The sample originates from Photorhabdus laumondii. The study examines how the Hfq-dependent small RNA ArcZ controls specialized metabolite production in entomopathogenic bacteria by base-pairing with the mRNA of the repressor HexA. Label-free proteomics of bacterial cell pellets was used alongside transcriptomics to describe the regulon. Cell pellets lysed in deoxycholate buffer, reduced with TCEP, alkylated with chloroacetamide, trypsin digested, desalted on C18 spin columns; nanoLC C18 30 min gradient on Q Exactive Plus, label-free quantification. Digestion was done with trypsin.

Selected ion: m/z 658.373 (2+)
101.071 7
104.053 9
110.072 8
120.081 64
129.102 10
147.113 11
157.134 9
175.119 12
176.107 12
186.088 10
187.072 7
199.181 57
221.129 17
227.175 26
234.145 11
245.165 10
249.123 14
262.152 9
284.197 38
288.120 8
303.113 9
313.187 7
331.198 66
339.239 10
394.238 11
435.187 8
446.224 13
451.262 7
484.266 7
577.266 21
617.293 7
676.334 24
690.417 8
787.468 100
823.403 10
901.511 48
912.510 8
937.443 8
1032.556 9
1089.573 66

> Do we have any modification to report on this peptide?
No, none to report.

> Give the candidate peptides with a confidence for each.
LLGMNPTTLISR
Assignment confidence: confident, 99%

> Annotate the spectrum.
787.47: y7+ | 1089.57: y10+ | 199.18: a2+ | 901.51: y8+ | 284.20: b3+ | 227.18: b2+ | 175.12: y1+ | 394.24: y7++ | 104.05: imm M | 262.15: y2+ | 303.11: int(GMN) | 1032.56: y9+ | 690.42: y6+ | 451.26: y8++
Further peaks fit a co-eluting peptide: FTGEISLTGQNFVMDPSK/3 at m/z 657.66, with 147.11: y1+ | 234.15: y2+ | 249.12: b2+ | 331.20: y3+ | 435.19: b4+ | 446.22: y4+ | 577.27: y5+ | 676.33: y6+ | 823.40: y7+ | 937.44: y8+